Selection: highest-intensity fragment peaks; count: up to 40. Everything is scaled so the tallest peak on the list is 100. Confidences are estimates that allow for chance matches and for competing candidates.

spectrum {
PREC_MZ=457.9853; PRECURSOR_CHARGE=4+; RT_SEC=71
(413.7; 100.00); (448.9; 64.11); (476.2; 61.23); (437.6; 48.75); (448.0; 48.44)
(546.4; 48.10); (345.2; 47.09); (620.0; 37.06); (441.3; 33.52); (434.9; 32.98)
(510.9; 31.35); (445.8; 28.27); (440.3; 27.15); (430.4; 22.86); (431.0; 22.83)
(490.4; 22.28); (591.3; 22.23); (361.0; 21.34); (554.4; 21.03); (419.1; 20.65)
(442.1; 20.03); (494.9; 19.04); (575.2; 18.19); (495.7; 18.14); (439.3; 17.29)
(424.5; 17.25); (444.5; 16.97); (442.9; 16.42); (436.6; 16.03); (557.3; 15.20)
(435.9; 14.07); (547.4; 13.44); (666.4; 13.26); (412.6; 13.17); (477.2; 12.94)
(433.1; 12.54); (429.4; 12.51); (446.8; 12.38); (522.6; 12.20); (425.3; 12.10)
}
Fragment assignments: b7++ at 413.7, y3+ at 345.2, b10++ at 554.4, y5+ at 575.2
Best match: M(diox)VVTLIHPIAM(ox)DDGLR
Certainty: very low, 25%
Next best: nothing close
Precursor neutral mass: 1827.912 Da

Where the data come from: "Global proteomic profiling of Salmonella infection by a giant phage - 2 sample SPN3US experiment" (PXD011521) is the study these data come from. Digested with trypsin. Mass spectrometer: LTQ Orbitrap Velos. Low-resolution MS/MS; allow 0.5 m/z on fragment masses.